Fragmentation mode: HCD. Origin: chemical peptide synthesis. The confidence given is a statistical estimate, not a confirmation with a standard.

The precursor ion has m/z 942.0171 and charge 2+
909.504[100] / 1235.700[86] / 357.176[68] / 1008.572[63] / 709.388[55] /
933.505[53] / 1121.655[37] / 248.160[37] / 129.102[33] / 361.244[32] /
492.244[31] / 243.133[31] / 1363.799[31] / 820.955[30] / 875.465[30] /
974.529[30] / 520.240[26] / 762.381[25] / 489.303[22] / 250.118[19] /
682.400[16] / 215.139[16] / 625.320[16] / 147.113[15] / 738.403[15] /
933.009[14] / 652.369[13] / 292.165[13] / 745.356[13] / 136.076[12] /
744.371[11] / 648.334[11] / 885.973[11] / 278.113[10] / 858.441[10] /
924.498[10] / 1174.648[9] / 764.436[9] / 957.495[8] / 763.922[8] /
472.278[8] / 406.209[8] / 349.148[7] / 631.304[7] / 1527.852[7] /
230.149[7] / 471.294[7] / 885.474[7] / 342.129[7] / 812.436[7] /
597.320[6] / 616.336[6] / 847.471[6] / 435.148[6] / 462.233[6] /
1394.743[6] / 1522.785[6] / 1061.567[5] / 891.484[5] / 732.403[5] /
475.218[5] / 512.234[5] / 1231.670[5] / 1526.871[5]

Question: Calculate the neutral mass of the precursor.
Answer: 1882.020 Da [(m/z − 1.00728) × 2].

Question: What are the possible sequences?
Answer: LENYKNLVSLGYQLTK (prob. 99%)

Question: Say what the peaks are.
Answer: 147.113 [y1], 248.160 [y2], 361.244 [y3], 489.303 [y4], 652.369 [y5], 709.388 [y6], 909.504 [y8], 1008.572 [y9], 1121.655 [y10], 1235.700 [y11], 1363.799 [y12], 682.400 [y12++], 820.955 [y14++], 885.474 [y15++], 243.133 [b2], 357.176 [b3], 520.240 [b4], 648.334 [b5], 762.381 [b6], 875.465 [b7], 974.529 [b8], 1061.567 [b9], 1174.648 [b10], 1231.670 [b11], 616.336 [b11++], 1394.743 [b12], 1522.785 [b13], 129.102 [y1-H2O], 230.149 [y2-H2O], 471.294 [y4-H2O], 472.278 [y4-NH3], 812.436 [y14-NH3++], 631.304 [b5-NH3], 744.371 [b6-H2O], 745.356 [b6-NH3], 858.441 [b7-NH3], 957.495 [b8-NH3], 215.139 [a2], 492.244 [a4], 847.471 [a7], 933.009 [precursor-H2O++], 933.505 [precursor-NH3++], 250.118 [int. NY-CO], 278.113 [int. NY], 292.165 [int. YK], 349.148 [int. GYQ], 406.209 [int. NYK], 462.233 [int. LGYQ], 136.076 [Imm-Y], 885.973 [y15++ isotope]

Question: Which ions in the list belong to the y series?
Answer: y1, y2, y3, y4, y5, y6, y8, y9, y10, y11, y12, y14 and y15.

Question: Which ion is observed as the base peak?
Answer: m/z 909.504 is due to y8, that is, the last 8 residues (SLGYQLTK), charge 1+.